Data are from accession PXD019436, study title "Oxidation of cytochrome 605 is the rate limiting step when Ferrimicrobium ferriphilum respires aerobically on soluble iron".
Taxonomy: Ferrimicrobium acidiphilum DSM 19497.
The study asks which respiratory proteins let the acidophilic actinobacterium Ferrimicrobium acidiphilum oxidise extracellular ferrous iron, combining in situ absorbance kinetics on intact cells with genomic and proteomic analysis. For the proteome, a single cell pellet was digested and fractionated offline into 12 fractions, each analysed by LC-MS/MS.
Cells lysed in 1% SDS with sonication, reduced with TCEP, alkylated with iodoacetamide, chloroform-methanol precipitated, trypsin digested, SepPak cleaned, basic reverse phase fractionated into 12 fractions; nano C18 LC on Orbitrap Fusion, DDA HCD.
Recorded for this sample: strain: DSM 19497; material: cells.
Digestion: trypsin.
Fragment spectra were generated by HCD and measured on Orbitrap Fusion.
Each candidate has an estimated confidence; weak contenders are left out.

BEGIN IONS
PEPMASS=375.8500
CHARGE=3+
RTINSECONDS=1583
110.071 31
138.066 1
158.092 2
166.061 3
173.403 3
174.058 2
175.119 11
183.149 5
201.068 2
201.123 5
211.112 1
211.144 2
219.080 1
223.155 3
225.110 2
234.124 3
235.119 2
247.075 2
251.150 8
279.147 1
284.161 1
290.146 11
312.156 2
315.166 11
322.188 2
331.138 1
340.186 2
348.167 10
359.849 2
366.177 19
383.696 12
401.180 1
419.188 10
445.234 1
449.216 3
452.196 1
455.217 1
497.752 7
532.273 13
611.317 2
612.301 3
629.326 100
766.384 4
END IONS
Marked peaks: 175.119: y1 +R; 290.146: y2 +D; 629.326: y5 +EPL; 315.166: y5^2+; 766.384: y6 +H; 383.696: y6^2+; 158.092: y1-NH3; 611.317: y5-H2O; 612.301: y5-NH3; 183.149: internal-PL-CO; 211.144: internal-PL; 340.186: internal-EPL; 348.167: internal-VHE-H2O; 366.177: internal-VHE; 455.217: internal-EPLD; 110.071: imm. H
Match: (ac)-M(ox)AVHEPLDR [medium, 65%] / (ac)-M(ox)AVHPELDR [very low, 30%]
Observed mass: 1124.528 Da